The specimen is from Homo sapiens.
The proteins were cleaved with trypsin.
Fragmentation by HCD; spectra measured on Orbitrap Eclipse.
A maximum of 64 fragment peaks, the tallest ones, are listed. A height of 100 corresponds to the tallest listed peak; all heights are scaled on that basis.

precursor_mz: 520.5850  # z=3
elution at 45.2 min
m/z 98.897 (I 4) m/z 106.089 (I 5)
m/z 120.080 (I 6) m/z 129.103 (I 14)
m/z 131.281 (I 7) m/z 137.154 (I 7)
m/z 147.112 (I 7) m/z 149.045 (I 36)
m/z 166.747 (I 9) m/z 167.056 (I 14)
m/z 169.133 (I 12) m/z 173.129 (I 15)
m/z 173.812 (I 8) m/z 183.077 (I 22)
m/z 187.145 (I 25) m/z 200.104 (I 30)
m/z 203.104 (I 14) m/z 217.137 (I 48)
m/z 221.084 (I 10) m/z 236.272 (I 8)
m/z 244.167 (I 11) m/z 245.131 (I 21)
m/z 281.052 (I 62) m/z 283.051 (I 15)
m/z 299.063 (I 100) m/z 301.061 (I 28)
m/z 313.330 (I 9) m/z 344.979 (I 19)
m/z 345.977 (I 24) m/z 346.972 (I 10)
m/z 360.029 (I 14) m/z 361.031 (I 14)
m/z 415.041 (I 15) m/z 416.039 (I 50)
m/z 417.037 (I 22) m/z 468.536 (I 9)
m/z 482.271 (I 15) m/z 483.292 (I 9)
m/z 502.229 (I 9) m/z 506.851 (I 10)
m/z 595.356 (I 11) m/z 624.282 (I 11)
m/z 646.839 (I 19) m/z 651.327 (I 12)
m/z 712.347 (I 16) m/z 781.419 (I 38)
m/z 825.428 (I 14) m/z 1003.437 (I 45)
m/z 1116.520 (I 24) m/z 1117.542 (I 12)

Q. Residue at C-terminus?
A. That is lysine (K).

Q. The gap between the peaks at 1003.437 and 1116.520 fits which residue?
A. The gap comes to 113.083. The residue that fits is leucine or isoleucine (L/I), residue mass 113.084.

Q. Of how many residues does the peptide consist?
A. Residues: 13.

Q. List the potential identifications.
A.
1. AQIMLC[Cysteinyl]GEITHPK (prob. 90%)

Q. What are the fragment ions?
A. y8 1003.437, y7 781.419, b2 200.104, y9 1116.520, b2-NH3 183.077, y4 482.271, y1-H2O 129.103, y10^2+ 624.282, y5 595.356, y2 244.167, y8^2+ 502.229, y1 147.112

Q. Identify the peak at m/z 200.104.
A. What appears at m/z 200.104 is b2, namely the first 2 residues (AQ), charge 1+.

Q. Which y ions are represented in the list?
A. y1, y2, y4, y5, y7, y8, y9 and y10.